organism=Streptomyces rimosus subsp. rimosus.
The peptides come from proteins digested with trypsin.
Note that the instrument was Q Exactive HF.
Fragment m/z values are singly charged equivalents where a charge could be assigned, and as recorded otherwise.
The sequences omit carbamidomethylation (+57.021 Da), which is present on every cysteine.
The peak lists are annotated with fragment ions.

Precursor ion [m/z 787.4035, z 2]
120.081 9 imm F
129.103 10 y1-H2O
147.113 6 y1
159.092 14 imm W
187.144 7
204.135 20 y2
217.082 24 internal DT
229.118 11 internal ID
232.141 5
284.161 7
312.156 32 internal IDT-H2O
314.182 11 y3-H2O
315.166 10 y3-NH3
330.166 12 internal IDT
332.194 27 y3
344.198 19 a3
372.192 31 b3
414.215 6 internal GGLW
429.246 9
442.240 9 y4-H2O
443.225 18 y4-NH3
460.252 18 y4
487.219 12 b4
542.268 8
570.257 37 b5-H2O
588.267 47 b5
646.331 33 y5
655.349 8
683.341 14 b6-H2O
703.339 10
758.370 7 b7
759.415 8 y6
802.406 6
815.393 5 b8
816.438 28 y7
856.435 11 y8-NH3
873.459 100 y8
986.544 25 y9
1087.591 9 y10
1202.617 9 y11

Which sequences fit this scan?
(-17.03)-QFIDTLGGLWQQGK (prob. 0.99)

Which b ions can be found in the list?
b3, b4, b5, b7 and b8.

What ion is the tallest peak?
The ion y8 gives the peak at m/z 873.459; it corresponds to the last 8 residues (GGLWQQGK), charge 1+.

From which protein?
NAD(P)H dehydrogenase (Quinone) (SRIMR7_17385, A0ABY3Z0U8), residues 111 to 124.

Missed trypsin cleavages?
Missed cleavages: none.